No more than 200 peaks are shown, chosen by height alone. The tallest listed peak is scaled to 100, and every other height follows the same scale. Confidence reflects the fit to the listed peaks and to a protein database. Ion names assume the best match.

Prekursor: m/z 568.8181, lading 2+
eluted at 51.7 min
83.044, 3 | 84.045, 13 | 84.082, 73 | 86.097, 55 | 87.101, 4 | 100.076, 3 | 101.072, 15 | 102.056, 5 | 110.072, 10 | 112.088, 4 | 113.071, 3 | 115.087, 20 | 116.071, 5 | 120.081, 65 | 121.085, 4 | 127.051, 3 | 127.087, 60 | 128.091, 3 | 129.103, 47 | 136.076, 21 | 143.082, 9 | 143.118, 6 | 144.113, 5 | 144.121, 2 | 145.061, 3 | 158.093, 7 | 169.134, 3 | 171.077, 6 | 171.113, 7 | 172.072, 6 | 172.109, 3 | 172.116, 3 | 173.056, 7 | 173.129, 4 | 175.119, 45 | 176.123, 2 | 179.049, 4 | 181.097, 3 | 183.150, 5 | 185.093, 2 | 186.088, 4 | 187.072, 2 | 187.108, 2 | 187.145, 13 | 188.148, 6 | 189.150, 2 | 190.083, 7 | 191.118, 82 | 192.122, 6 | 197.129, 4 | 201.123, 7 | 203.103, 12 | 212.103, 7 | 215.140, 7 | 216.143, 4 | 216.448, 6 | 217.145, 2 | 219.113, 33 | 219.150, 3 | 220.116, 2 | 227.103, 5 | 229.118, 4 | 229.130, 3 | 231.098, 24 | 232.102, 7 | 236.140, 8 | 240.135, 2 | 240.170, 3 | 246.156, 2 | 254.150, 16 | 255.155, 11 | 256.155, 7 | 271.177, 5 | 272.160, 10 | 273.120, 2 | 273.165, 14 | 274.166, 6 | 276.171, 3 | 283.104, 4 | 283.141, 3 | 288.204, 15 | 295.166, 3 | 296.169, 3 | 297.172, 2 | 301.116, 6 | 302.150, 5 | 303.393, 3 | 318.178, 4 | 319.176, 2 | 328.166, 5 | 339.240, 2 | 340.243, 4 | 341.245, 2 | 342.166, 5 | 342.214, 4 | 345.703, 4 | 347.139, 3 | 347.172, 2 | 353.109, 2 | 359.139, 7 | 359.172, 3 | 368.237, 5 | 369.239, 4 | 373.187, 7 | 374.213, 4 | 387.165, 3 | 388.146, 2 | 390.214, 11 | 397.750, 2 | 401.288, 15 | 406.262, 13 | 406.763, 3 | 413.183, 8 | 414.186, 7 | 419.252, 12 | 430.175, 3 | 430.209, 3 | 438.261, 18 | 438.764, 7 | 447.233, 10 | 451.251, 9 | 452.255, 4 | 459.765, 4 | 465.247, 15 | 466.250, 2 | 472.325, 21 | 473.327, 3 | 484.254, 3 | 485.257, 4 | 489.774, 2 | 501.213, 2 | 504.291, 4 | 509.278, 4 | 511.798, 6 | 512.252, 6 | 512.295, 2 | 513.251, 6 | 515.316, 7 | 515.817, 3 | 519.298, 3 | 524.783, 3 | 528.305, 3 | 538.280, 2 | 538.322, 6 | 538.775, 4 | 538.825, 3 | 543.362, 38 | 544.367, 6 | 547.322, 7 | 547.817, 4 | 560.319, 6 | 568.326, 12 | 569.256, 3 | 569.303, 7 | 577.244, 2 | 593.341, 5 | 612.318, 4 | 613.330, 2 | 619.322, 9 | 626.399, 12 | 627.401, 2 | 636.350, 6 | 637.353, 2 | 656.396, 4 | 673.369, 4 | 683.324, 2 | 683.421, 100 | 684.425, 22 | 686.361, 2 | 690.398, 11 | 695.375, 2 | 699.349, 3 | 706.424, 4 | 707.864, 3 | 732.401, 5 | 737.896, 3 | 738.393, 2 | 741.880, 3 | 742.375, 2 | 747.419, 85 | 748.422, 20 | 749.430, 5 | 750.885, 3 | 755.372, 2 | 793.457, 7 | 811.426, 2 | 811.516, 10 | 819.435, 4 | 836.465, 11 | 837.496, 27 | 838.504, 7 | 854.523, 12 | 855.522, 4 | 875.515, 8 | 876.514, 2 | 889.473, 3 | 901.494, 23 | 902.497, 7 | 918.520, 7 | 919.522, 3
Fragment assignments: 175.12 = y1, 288.20 = y2, 401.29 = y3, 472.33 = y4, 543.36 = y5, 690.40 = y6, 345.70 = y6^2, 747.42 = y7, 374.21 = y7^2, 918.52 = y8, 459.77 = y8^2, 219.11 = b2, 390.21 = b3, 447.23 = b4, 158.09 = y1-17, 271.18 = y2-17, 626.40 = y6-64, 673.37 = y6-17, 683.42 = y7-64, 342.21 = y7-64^2, 854.52 = y8-64, 901.49 = y8-17, 451.25 = y8-17^2, 524.78 = y9-17^2, 373.19 = b3-17, 430.21 = b4-17, 577.24 = b5-17, 191.12 = a2, 347.14 = internal GM(+15.99)AA, 86.10 = imm(L/I), 112.09 = imm(R-17), 120.08 = imm(F), 87.10 = imm(L/I) iso1, 121.09 = imm(F) iso1, 176.12 = y1 iso1, 192.12 = a2 iso1, 220.12 = b2 iso1, 473.33 = y4 iso1, 544.37 = y5 iso1, 627.40 = y6-64 iso1, 684.43 = y7-64 iso1, 748.42 = y7 iso1, 749.43 = y7 iso2, 855.52 = y8-64 iso1, 902.50 = y8-17 iso1, 919.52 = y8 iso1
Candidate: AFK(+43.01)GM(+15.99)AAILR
Probability correct: 0.85
Other possibilities: another sequence or form (confidence 0.15)
Formula: C50H85N15O13S
Precursor error: +3.9 ppm
Explained intensity: 44%
Protein's organism: Methanococcus maripaludis
Precursor neutral mass: 1135.622 Da
Order taken from the database: A1-F2

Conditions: Sample species: Methanococcus maripaludis. The study asks which genes and proteins of the methanogenic archaeon Methanococcus maripaludis respond to selenium supply. Five replicate cultures grown with selenite (culture 0) were serially passaged eight times in selenium-free medium (cultures 1 to 8), and the proteome and transcriptome of selenium-adequate and selenium-depleted cells were compared. Selenium sources and putative transporter mutants were further tested with a reporter strain. Recorded for this sample: strain: JJ (DSM 2067); genome: CP026606; material: cells; medium: McSe medium. Protease used: trypsin. Instrument used: Q Exactive. Fragmentation used: HCD.